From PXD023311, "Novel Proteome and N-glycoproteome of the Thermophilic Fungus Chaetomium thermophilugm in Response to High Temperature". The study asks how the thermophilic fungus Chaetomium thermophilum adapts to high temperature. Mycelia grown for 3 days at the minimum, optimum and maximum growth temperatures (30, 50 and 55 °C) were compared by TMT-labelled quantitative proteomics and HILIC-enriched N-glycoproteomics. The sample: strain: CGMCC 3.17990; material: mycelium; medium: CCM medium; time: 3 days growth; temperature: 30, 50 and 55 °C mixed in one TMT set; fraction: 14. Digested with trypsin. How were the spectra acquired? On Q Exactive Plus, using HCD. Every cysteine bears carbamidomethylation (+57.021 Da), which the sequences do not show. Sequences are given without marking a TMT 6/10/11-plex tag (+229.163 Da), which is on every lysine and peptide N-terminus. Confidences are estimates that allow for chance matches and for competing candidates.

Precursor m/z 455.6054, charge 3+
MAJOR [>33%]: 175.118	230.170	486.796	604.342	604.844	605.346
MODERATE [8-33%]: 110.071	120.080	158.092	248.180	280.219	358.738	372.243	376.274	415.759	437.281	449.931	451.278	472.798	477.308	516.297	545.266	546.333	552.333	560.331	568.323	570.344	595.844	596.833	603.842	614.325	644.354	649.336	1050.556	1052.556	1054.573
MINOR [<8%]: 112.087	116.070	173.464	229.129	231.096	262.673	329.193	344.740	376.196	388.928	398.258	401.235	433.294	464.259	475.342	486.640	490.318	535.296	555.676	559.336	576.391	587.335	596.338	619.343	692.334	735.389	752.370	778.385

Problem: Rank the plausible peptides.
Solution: KENAAFAR, probability 99%

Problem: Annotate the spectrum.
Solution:
112.087 imm R-NH3
120.080 imm F
158.092 y1-NH3
175.118 y1
229.129 y2-NH3
230.170 cleaved tag
358.738 b2^2
376.196 y3-NH3
415.759 b3^2
449.931 p-NH3^3
451.278 b4^2
464.259 y4
486.796 b5^2
535.296 y5
560.331 b6^2
587.335 b7-NH3^2
595.844 b7^2
649.336 y6
778.385 y7

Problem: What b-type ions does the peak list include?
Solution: b2, b3, b4, b5, b6 and b7.

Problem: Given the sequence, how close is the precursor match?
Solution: With a calculated m/z of 455.6065, the error comes to -2.5 ppm.

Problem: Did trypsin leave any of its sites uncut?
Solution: 1 in total, after K1.

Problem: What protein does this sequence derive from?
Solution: Nucleoporin NUP188 (NUP188, G0SFH5, Chaetomium thermophilum), residues 1395 to 1402.